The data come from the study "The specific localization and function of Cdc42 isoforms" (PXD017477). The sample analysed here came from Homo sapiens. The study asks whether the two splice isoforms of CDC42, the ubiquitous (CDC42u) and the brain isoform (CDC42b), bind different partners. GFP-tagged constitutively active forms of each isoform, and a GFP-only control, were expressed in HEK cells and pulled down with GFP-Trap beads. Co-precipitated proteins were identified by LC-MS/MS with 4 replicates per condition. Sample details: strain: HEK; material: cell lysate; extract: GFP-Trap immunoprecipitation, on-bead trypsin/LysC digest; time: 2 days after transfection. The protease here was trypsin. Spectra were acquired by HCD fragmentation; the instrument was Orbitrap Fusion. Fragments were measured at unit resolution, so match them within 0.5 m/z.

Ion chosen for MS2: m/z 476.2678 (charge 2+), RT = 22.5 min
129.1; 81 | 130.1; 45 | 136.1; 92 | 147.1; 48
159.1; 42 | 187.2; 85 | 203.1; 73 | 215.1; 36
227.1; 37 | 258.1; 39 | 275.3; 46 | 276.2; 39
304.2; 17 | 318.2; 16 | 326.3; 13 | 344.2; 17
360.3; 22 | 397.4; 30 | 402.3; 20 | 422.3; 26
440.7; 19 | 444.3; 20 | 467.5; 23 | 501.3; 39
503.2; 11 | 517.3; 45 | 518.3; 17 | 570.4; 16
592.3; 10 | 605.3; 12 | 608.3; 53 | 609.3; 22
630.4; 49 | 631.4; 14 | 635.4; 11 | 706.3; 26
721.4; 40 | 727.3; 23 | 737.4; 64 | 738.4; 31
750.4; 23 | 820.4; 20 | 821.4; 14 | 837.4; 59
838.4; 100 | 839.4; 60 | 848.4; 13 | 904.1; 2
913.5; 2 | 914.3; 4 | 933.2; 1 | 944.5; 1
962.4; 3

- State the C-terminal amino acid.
  The residue is lysine (K).

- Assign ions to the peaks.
  y(1) +K (147.1), y(2) +K (275.3), y(3) +F (422.3), y(4) +W (608.3), y(5) +E (737.4), y(6) +T (838.4), b(2) +LT (215.1), b(3) +E (344.2), y(1)-H2O (129.1), y(5)-H2O++ (360.3), y(6)-H2O (820.4), b(3)-H2O (326.3), a(2) (187.2), p-H2O++ (467.5), immonium W (159.1), y(4) M+1 (609.3), y(5) M+1 (738.4), y(6) M+1 (839.4)

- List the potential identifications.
  LTEWFKK - 0.99

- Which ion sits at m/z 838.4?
  mz=838.4; ion=y(6); description=the last 6 residues (TEWFKK), charge 1+

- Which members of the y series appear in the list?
  y1, y2, y3, y4, y5 and y6.

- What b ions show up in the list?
  b2 and b3.